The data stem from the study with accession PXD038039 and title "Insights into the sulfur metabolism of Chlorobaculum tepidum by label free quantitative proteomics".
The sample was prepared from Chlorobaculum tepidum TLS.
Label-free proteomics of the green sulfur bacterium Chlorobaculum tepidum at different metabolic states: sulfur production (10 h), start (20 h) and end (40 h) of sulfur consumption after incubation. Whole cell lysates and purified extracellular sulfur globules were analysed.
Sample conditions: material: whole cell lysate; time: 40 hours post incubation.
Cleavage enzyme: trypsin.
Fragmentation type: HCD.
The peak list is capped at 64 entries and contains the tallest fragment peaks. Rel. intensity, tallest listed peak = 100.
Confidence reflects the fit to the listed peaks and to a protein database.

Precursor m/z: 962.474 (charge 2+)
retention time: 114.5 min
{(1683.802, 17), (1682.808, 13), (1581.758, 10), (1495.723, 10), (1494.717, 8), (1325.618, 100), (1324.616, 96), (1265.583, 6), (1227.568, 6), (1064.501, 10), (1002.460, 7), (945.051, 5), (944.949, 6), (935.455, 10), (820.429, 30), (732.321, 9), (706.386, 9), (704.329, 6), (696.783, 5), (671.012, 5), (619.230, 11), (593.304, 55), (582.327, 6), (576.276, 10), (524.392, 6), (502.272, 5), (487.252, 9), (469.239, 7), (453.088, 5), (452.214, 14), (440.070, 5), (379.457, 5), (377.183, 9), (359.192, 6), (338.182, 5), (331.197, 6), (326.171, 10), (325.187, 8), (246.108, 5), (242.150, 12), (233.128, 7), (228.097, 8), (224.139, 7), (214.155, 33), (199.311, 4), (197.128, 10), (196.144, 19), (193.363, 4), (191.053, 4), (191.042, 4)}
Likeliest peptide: QITSGLPYEDNIPGTYR (near certain, 99%)
Mods: none
Chemical formula: C85H130N22O29
Backbone bonds with an ion: 12 of 16
Protein match: Fido domain-containing protein (CT2139, Q8KAL7)
Residues: 130-146
Neutral mass: 1922.933 Da
Order not shown by the fragments: Q1-I2, P13-T15, Y16-R17
Labelled peaks:
{(1683.802, 17) y15 M+1, (1682.808, 13) y15, (1581.758, 10) y14, (1495.723, 10) y13 M+1, (1494.717, 8) y13, (1325.618, 100) y11 M+1, (1324.616, 96) y11, (1265.583, 6) none, (1227.568, 6) y10, (1064.501, 10) y9, (1002.460, 7) none, (945.051, 5) none, (944.949, 6) none, (935.455, 10) y8, (820.429, 30) y7, (732.321, 9) internal-PYEDNI, (706.386, 9) y6, (704.329, 6) none, (696.783, 5) none, (671.012, 5) none, (619.230, 11) none, (593.304, 55) y5, (582.327, 6) b6-18, (576.276, 10) y5-17, (524.392, 6) none, (502.272, 5) none, (487.252, 9) b5, (469.239, 7) b5-18, (453.088, 5) none, (452.214, 14) none, (440.070, 5) none, (379.457, 5) none, (377.183, 9) none, (359.192, 6) internal-ITSG, (338.182, 5) y2, (331.197, 6) none, (326.171, 10) b3-17, (325.187, 8) b3-18, (246.108, 5) internal-TSG, (242.150, 12) b2, (233.128, 7) none, (228.097, 8) internal-TSG-18, (224.139, 7) b2-18, (214.155, 33) a2, (199.311, 4) none, (197.128, 10) none, (196.144, 19) none, (193.363, 4) none, (191.053, 4) none, (191.042, 4) none}